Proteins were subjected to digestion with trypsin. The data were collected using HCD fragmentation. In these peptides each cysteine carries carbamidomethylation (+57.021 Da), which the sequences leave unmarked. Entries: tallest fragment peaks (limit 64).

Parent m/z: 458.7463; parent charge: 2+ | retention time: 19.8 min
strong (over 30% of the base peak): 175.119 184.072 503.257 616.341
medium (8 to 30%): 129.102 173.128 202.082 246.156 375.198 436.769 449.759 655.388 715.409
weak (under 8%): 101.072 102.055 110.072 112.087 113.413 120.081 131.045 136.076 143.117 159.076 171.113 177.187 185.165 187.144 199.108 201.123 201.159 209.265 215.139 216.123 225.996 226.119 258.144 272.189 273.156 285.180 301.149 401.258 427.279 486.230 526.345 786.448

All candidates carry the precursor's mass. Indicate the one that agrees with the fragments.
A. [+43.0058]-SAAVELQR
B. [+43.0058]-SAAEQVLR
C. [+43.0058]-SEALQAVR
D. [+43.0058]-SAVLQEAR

Best fit: D

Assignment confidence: 90%
Marked peaks: 616.34 -> y5, 503.26 -> y4, 175.12 -> y1, 184.07 -> b2-H2O, 715.41 -> y6, 375.20 -> y3, 246.16 -> y2, 202.08 -> b2, 301.15 -> b3, 273.16 -> a3, 786.45 -> y7, 486.23 -> y4-NH3, 112.09 -> Imm-R-NH3, 131.05 -> b1, 101.07 -> Imm-Q, 171.11 -> internal AV, 143.12 -> internal AV-CO, 102.06 -> Imm-E